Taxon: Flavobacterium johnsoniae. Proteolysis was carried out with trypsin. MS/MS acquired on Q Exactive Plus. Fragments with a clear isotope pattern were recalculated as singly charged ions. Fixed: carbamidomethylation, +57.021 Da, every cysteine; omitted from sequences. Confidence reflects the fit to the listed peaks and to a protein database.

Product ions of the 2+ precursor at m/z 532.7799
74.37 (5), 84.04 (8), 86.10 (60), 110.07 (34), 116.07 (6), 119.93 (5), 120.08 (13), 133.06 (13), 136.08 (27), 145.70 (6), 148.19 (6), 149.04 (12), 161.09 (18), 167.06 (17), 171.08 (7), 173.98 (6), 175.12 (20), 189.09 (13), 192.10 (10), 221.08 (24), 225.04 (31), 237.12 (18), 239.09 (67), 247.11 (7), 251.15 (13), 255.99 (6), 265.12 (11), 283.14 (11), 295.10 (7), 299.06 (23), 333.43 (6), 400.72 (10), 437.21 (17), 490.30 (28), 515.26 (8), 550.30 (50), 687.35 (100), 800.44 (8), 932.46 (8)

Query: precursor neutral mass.
Computed: 1063.545 Da. Method: (m/z − 1.00728) × 2.

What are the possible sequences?
1. YTIHIFDR - 99%

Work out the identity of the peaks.
175.12 [y1]; 437.21 [y3]; 550.30 [y4]; 687.35 [y5]; 800.44 [y6]; 400.72 [y6++]; 265.12 [b2]; 515.26 [b4]; 247.11 [b2-H2O]; 237.12 [a2]; 251.15 [int IH]; 86.10 [imm L/I]; 110.07 [imm H]; 120.08 [imm F]; 136.08 [imm Y]

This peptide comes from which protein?
Gliding motility-associated C-terminal domain-containing protein (SAMN05444388_102510, A0A1M5JFP3), residues 725 to 732 (other genes whose proteins hold it: 1).